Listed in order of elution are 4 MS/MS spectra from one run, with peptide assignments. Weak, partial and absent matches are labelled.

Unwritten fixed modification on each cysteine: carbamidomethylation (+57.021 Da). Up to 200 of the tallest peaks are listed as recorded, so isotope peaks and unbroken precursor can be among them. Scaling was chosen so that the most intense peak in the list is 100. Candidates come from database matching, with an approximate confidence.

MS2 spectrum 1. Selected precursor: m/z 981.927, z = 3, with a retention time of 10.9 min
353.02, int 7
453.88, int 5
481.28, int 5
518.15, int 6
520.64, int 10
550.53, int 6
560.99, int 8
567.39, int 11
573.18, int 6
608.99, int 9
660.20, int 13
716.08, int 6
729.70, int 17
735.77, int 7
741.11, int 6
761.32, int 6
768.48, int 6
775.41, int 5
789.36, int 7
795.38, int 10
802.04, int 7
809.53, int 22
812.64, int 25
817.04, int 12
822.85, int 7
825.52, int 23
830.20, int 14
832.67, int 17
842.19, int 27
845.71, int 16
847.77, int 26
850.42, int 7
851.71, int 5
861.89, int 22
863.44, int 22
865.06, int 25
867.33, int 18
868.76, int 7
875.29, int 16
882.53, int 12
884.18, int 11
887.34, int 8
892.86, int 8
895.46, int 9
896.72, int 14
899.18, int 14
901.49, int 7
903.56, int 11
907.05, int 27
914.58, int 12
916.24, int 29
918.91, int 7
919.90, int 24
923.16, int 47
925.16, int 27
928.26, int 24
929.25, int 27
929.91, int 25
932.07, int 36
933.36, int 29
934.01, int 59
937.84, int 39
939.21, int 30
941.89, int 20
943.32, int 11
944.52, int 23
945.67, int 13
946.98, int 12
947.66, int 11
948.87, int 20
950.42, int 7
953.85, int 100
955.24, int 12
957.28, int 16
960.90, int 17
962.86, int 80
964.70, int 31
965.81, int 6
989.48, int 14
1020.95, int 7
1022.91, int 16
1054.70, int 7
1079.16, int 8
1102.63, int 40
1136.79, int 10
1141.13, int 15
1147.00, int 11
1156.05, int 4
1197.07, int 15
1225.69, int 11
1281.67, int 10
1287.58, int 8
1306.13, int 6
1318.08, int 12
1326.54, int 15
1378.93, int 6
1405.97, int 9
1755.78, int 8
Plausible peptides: not identified

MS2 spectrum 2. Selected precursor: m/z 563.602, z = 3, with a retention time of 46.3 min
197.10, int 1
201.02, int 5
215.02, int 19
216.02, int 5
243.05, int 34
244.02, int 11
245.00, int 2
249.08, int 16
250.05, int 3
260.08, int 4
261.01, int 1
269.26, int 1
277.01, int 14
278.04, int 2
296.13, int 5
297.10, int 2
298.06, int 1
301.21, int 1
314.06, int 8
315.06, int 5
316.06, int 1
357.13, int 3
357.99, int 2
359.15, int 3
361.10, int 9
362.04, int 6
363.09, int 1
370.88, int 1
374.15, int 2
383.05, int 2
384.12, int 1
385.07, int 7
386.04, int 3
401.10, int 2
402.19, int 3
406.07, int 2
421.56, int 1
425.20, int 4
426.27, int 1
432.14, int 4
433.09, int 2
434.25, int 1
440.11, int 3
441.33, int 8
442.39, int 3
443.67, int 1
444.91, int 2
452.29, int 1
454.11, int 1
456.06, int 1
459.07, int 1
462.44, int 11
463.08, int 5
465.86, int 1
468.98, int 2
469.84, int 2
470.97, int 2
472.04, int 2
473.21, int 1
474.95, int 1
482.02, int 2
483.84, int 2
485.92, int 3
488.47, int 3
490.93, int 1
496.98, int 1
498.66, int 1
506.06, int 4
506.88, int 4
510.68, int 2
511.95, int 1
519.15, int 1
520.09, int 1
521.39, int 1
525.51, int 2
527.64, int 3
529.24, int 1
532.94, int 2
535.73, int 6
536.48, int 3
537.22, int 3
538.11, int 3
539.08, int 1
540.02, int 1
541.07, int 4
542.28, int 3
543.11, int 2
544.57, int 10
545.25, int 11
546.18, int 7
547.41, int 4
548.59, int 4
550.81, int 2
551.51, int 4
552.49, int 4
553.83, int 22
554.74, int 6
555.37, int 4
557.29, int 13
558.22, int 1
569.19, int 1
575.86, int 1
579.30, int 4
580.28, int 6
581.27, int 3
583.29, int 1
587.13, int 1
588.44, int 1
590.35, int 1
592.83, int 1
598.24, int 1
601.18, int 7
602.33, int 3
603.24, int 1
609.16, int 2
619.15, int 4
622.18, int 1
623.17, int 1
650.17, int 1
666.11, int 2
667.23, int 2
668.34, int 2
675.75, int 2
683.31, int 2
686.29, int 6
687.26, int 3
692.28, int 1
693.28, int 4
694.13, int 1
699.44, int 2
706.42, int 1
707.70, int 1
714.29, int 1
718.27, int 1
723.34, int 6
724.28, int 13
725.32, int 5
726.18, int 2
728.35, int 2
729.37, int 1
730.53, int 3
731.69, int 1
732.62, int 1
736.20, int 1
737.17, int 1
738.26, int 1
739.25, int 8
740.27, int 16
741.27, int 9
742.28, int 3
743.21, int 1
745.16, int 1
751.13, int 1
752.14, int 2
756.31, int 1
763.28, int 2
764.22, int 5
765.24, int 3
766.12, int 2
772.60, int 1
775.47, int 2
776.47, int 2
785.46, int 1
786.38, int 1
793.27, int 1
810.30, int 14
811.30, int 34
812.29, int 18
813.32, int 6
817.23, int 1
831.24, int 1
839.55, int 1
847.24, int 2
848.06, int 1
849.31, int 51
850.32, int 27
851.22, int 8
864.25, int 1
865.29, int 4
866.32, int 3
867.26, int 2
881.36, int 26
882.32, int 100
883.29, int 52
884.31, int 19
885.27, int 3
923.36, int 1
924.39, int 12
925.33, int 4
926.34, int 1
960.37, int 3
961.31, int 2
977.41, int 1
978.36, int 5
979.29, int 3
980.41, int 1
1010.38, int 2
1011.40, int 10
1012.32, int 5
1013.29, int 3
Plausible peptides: unassigned

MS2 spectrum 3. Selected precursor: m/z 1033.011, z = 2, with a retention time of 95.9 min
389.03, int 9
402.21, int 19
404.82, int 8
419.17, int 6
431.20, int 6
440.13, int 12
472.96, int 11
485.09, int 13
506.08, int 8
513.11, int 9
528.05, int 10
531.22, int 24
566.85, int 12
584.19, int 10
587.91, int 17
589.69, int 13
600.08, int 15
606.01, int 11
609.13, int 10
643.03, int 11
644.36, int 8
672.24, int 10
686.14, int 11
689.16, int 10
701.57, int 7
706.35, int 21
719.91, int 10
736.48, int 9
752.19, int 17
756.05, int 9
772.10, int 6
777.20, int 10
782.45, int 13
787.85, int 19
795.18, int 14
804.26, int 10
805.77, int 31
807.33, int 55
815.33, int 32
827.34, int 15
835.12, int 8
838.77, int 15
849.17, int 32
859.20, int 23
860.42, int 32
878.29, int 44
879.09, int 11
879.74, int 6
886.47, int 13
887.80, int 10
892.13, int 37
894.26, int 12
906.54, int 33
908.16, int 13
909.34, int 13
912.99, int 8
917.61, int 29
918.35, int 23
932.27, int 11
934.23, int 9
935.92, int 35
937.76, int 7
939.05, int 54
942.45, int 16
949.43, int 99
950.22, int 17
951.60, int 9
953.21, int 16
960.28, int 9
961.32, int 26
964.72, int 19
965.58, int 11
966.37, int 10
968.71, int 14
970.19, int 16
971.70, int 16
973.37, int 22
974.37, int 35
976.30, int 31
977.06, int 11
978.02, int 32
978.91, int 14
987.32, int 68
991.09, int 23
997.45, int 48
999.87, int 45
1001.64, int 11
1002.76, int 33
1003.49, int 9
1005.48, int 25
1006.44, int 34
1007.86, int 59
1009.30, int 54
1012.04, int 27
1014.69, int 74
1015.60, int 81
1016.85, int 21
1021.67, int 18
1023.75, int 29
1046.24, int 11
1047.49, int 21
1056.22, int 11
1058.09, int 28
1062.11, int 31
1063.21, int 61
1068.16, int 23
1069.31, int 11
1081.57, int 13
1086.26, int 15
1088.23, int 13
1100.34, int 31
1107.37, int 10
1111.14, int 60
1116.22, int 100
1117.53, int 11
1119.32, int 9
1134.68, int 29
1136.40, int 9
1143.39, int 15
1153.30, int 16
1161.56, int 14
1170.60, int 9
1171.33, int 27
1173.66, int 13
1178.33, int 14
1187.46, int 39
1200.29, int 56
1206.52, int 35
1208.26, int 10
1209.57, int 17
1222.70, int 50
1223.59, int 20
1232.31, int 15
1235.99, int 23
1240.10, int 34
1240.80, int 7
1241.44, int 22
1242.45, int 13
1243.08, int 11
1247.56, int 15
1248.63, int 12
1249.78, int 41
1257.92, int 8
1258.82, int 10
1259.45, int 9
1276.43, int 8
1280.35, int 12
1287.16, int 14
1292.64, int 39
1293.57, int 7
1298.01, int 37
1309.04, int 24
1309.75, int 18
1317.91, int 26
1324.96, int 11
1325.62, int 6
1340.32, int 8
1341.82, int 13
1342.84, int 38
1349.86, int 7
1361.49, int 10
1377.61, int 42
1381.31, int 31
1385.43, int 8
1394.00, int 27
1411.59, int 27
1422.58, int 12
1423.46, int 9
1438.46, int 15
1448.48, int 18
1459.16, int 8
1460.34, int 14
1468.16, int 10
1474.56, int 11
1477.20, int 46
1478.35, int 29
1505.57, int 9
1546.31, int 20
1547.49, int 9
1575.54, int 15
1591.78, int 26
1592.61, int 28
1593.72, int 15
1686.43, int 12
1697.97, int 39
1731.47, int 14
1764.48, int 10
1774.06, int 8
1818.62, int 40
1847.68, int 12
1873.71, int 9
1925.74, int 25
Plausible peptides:
1. EMNVLTEWLAATDTELTK	85%
2. anything else	15%
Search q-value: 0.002
Fragment annotation: [(949.43, "y9+"), (807.33, "y7+"), (878.29, "y8+"), (1377.61, "y12+"), (1187.46, "b10+"), (1592.61, "y14+ 13C"), (1591.78, "y14+"), (706.35, "y6+"), (1474.56, "b13+"), (1003.49, "b8+")]

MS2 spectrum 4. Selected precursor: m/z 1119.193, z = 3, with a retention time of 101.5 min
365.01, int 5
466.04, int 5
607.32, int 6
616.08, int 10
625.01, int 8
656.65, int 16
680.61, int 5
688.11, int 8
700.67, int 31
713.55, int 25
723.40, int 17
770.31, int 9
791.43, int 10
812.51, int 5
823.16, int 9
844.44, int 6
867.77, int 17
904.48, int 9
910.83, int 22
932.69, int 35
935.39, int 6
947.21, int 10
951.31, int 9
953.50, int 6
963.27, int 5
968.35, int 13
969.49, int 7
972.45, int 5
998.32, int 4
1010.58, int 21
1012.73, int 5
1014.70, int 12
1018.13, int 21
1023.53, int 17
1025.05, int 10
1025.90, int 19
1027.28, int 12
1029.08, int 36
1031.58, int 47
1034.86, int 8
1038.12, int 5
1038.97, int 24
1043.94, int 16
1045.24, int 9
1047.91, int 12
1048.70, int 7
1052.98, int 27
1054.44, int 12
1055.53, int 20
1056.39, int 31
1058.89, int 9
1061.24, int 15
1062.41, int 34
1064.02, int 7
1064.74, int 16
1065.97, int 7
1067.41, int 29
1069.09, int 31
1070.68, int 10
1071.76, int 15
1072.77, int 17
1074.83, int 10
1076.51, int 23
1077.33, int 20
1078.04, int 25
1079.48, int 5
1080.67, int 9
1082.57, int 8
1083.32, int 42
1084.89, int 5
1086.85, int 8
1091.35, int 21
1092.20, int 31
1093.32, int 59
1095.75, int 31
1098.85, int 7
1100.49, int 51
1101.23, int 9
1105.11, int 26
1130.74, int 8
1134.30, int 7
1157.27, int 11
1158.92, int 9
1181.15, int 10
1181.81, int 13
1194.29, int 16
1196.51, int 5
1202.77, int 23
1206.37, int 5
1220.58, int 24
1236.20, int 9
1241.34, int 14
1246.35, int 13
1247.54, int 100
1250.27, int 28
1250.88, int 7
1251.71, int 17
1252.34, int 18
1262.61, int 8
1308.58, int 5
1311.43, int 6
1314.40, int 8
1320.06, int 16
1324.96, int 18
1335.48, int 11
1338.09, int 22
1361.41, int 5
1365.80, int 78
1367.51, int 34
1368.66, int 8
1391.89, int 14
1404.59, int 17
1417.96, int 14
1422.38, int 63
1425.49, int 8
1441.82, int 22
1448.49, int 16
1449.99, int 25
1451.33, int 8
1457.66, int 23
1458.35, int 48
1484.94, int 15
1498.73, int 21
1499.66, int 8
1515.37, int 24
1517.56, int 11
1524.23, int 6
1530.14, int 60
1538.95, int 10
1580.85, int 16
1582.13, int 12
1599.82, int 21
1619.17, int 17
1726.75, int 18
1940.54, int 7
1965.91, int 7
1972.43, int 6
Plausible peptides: no confident match

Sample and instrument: The protein sample was treated with trypsin for digestion. The method of fragmentation was CID. Fragment masses are of low resolution, good to about 0.5 m/z.